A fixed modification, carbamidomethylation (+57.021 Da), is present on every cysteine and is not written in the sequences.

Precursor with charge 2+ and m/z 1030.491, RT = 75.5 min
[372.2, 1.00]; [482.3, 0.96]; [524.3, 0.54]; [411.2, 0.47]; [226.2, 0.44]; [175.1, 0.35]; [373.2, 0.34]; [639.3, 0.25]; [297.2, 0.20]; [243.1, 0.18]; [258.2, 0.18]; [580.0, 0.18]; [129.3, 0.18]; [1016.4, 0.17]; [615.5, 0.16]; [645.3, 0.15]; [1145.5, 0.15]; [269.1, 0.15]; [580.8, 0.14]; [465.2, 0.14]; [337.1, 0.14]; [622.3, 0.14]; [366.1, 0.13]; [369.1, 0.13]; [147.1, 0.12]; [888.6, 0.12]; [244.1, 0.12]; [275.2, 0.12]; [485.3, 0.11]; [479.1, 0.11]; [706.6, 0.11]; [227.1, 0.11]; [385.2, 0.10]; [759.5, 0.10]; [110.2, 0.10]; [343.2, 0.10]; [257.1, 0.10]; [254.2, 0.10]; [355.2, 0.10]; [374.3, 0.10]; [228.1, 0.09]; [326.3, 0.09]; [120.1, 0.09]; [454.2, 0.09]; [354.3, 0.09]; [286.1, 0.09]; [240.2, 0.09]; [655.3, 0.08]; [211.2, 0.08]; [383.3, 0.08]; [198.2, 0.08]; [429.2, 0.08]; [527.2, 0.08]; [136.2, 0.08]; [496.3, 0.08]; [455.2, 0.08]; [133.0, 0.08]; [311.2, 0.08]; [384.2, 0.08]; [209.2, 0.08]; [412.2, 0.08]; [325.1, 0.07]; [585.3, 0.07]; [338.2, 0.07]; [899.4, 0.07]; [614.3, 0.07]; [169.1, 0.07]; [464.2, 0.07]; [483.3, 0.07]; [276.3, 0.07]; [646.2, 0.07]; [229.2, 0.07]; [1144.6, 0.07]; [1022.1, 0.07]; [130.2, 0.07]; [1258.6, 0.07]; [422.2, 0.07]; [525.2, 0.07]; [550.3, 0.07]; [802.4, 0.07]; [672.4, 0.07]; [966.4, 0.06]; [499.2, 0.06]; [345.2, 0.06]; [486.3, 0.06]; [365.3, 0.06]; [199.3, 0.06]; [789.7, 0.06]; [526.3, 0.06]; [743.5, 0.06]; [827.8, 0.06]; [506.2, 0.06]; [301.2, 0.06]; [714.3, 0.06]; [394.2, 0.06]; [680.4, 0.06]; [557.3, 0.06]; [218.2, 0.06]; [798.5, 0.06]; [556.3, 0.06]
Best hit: [Gln->pyro-Glu]-QGGANIDYLEQENYPPLR
How sure: 99%
PTMs: cyclisation to pyroglutamate on the N-terminus
Elemental formula: C91H134N24O31
Calculated mass: 2058.9647 Da
Matched intensity: 41%
Cleavages seen: 14 of 17
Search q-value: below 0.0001
Order not fixed by the main ion series: Q1-G2, E10-Q11, P16-L17
Assignments:
- 136.2: immonium Y
- 169.1: b2+
- 175.1: y1+
- 198.2: a3+
- 209.2: b3-NH3+
- 226.2: b3+
- 269.1: a4+
- 297.2: b4+
- 383.3: a5+
- 385.2: y3+
- 394.2: b5-NH3+
- 411.2: b5+
- 412.2: b5+ 13C
- 464.2: y4-H2O+
- 482.3: y4+
- 483.3: y4+ 13C
- 496.3: a6+
- 506.2: b6-H2O+
- 524.3: b6+
- 525.2: b6+ 13C
- 622.3: b7-NH3+
- 639.3: b7+
- 645.3: y5+
- 646.2: y5+ 13C
- 759.5: y6+
- 802.4: b8+
- 888.6: y7+
- 1144.6: a11+
- 1145.5: y9+
- 1258.6: y10+

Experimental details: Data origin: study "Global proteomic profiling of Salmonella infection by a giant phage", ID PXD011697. Organism(s): Salmonella phage SPN3US. Sample conditions: material: cells; medium: M9CA medium with glucose. Proteolytic enzyme: trypsin. Instrument | Orbitrap Fusion Lumos. Fragments were measured at unit resolution, so match them within 0.5 m/z.